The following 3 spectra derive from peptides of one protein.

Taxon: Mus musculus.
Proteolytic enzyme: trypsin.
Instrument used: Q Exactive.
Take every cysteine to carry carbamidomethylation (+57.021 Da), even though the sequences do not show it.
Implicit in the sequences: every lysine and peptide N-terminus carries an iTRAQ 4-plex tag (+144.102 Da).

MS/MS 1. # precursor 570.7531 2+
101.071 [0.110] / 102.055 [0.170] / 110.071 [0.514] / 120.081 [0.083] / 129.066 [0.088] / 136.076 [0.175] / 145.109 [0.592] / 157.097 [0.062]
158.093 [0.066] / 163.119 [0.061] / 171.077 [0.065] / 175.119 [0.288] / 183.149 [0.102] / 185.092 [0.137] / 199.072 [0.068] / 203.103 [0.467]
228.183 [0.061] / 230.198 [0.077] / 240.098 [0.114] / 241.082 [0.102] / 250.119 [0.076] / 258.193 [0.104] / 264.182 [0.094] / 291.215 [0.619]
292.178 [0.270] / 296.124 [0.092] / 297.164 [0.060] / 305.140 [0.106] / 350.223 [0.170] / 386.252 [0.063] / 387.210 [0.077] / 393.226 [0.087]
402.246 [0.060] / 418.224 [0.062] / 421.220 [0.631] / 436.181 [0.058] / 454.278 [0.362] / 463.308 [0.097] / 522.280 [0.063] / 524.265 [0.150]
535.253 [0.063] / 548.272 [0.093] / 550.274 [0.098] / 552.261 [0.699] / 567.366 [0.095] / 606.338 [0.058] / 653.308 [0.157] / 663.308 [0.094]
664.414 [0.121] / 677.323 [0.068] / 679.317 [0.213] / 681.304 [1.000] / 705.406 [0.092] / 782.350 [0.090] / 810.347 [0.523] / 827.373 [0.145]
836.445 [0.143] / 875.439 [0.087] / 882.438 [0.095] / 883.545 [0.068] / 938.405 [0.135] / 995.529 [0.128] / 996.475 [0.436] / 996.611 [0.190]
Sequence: FEMEEQSP 0.98
Annotated peaks: Q immonium = 101.071, E immonium = 102.055, F immonium = 120.081, intact tag = 145.109, y2-H2O = 185.092, y2 = 203.103, a1 = 264.182, b1 = 292.178, a2 = 393.226, b2 = 421.220, a3 = 524.265, b3 = 552.261, a4 = 653.308, b4 = 681.304, a5 = 782.350, b5 = 810.347, b6 = 938.405

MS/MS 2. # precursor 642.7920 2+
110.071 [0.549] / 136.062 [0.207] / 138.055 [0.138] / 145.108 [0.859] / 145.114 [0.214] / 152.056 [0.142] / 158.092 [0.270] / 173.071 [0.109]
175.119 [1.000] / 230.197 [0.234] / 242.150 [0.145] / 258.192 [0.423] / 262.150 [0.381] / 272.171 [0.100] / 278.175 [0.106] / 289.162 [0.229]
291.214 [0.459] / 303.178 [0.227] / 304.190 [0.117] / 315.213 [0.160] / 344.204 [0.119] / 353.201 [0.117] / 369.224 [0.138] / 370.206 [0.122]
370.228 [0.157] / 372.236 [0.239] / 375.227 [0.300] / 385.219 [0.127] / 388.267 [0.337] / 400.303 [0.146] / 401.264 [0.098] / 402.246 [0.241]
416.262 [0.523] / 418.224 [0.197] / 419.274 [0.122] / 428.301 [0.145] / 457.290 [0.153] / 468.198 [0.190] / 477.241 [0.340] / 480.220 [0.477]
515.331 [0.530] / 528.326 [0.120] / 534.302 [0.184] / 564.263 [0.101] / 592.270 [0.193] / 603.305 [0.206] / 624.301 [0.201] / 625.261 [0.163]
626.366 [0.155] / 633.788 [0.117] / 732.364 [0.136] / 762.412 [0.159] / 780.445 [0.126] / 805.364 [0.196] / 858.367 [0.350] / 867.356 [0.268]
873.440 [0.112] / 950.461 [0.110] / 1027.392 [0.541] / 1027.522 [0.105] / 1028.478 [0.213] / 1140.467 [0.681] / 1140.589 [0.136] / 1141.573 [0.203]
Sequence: LCGQSDW(+31.99)SR 0.90
Annotated peaks: intact tag = 145.108, y1-NH3 = 158.092, y1 = 175.119, a1 = 230.197, b1 = 258.192, y2 = 262.150, b2 = 418.224, y3 = 480.220, b4 = 603.305, precursor-H2O^2 = 633.788, b6 = 805.364, y7 = 867.356, y8 = 1027.392

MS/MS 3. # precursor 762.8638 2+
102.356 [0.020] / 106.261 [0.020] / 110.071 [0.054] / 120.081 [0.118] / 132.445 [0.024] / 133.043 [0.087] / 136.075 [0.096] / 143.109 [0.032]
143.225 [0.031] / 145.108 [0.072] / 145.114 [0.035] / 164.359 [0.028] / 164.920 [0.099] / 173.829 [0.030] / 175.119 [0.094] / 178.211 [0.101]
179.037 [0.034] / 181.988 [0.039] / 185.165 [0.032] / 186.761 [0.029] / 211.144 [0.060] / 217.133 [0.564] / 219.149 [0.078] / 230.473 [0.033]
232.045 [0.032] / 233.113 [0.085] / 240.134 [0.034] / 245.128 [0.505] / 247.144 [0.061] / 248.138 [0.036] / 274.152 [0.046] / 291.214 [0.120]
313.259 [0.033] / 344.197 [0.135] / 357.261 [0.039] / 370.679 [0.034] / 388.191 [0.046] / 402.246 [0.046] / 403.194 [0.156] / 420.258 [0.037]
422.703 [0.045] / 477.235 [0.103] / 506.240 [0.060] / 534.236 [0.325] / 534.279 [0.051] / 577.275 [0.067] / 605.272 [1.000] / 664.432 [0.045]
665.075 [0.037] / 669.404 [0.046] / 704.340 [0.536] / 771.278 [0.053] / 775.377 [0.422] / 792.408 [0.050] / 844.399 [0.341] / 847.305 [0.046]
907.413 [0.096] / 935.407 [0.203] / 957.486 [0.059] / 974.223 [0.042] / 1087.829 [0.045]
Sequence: EEMAVACLPFVD 0.99
Annotated peaks: F immonium = 120.081, C(cam) immonium = 133.043, intact tag = 145.108, int(LP) = 211.144, int(PF-CO) = 217.133, int(FV-CO) = 219.149, y2 = 233.113, int(PF) = 245.128, int(FV) = 247.144, b1 = 274.152, int(PFV) = 344.197, b2 = 403.194, y4 = 477.235, a3 = 506.240, b3 = 534.236, a4 = 577.275, b4 = 605.272, b5 = 704.340, b6 = 775.377, a7 = 907.413, b7 = 935.407

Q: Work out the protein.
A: Insulin-like peptide INSL6 (Insl6, Q9QY05).

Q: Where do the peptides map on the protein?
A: LCGQSDWSR (44-52), FEMEEQSP (53-60), EEMAVACLPFVD (179-190).

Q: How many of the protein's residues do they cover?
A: 29 of 191 residues (15%).